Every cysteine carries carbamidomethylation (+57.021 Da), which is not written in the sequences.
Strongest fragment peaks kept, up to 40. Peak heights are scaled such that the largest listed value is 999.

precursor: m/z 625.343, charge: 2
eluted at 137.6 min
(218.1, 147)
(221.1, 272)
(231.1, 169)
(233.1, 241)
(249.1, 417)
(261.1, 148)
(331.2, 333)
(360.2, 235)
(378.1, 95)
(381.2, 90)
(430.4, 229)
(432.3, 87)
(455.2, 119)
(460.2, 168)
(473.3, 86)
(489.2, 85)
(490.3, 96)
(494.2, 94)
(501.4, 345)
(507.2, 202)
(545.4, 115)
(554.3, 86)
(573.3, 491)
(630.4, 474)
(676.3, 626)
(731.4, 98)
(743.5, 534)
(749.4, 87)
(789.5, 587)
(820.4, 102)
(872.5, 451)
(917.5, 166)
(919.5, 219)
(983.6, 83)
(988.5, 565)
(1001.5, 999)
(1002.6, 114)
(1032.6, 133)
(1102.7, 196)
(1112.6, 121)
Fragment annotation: 218.1 y2 | 331.2 y3 | 430.4 y4 | 501.4 y5 | 630.4 y6 | 743.5 y7 | 872.5 y8 | 1001.5 y9 | 1102.7 y10 | 249.1 b2 | 378.1 b3 | 507.2 b4 | 749.4 b6 | 820.4 b7 | 919.5 b8 | 1032.6 b9 | 983.6 y9-H2O | 231.1 b2-H2O | 360.2 b3-H2O | 489.2 b4-H2O | 731.4 b6-H2O | 221.1 a2 | 1002.6 y9 iso1
Proposed peptide: FTEELEAVLAK
Reliability: firm
Other possibilities: nothing close
Modified residues: none
Monoisotopic mass: 1248.6602 Da
Explained intensity: 61%
Bonds covered: 9 of 10
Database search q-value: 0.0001
Order not shown by the fragments: A10-K11

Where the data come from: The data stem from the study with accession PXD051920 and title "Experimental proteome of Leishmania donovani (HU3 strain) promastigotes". Taxonomy: Leishmania donovani. Conditions of this sample: strain: HU3; material: promastigote cells; time: mid-logarithmic growth phase; medium: RPMI with 10% fetal bovine serum and hemin. Protease for the digest: trypsin. Instrument of acquisition: LTQ Orbitrap Velos. Expect fragment mass errors of up to 0.5 m/z.